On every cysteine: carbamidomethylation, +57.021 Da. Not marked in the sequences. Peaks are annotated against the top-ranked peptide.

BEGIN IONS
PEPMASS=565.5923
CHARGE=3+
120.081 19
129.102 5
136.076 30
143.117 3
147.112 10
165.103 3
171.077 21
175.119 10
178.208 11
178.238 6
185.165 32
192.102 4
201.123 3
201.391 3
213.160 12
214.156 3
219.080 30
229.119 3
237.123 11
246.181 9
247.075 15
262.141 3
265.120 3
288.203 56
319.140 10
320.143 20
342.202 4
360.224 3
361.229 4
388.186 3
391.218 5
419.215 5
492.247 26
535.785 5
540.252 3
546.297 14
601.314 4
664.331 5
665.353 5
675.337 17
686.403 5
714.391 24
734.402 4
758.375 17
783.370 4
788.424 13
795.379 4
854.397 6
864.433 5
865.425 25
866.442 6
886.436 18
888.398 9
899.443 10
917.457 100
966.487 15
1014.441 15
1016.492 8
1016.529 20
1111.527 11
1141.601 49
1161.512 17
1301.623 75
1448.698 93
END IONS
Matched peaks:
y1 +R: 175.12
y2 +L: 288.20
y6: 758.38
y9++ +GRV: 535.79
y10 +A: 1141.60
y11 +C: 1301.62
y12 +F: 1448.70
b2 +DM: 247.08
a2: 219.08
imm. F: 120.08
Proposed peptide: DMFCAGRVPEEDLR
Estimated probability: 99%
Competing matches: -
Modifications: only the fixed ones
Elemental formula: C70H111N21O24S2
Monoisotopic mass: 1693.7552 Da
Error: -0.1 ppm
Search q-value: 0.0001
Measured neutral mass: 1693.755 Da
Order not fixed by the main ion series: D1-M2, G6-V8, P9-D12

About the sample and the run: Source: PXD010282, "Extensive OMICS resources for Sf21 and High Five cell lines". The study covers Spodoptera frugiperda and Trichoplusia ni. Recorded for this sample: strain: High Five; material: cells; extract: tryptic peptides, high pH reversed-phase prefractionated; method: MaxQuant Andromeda peak list, HCD FTMS. Proteins were proteolysed with trypsin. Note that fragments of known charge are reported as if singly charged.